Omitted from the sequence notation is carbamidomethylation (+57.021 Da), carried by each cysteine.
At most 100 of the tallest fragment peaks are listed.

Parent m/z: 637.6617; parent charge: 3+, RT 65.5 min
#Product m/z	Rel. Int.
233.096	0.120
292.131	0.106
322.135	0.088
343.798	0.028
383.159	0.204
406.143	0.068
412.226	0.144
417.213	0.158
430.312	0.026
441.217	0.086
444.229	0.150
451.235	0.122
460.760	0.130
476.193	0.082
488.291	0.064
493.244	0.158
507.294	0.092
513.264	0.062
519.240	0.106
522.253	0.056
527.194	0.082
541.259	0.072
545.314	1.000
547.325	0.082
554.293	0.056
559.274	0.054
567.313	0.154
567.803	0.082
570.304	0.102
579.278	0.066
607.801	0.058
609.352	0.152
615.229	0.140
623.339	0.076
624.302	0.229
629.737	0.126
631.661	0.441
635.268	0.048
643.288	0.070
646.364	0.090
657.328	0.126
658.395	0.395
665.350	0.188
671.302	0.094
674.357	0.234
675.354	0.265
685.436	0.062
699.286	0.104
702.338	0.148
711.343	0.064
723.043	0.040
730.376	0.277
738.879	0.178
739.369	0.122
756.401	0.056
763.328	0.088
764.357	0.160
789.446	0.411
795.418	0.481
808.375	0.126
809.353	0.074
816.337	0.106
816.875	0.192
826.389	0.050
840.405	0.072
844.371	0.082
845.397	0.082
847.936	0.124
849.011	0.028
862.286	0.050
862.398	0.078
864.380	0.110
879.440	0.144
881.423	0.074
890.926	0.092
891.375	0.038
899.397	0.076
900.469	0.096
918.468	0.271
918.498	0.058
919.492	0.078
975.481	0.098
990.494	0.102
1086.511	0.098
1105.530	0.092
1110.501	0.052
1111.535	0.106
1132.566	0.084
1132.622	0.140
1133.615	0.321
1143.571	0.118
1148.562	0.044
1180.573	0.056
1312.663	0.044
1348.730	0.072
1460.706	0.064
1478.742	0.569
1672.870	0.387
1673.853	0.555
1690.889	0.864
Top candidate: GYTLENTTIEMLGNAKR
Chance of being right: 0.99
Modified residues: none | Formula: C81H135N23O28S | Monoisotopic mass: 1909.9568 Da | Error: +3.4 ppm | Intensity explained: 44% | Bonds covered: 10 of 16 | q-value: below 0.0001
Annotated peaks:
  545.314 y5
  1690.889 y15
  1673.853 y15-NH3
  795.418 y14++
  631.661 precursor-H2O+++
  789.446 y7
  658.395 y6
  1672.870 y15-H2O
  730.376 y13-NH3++
  918.468 y8
  674.357 y12++
  665.350 y12-H2O++
  738.879 y13++
  417.213 b4-H2O
  1132.622 y10
  451.235 y8-NH3++
  975.481 b9-H2O
  900.469 y8-H2O
  322.135 b3
  862.398 b8-H2O
  488.291 y4

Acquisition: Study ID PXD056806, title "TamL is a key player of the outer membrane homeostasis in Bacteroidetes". Sampled organism(s): Flavobacterium johnsoniae. Experimental condition: medium: CYE medium. Protease: trypsin. The instrument was timsTOF Pro.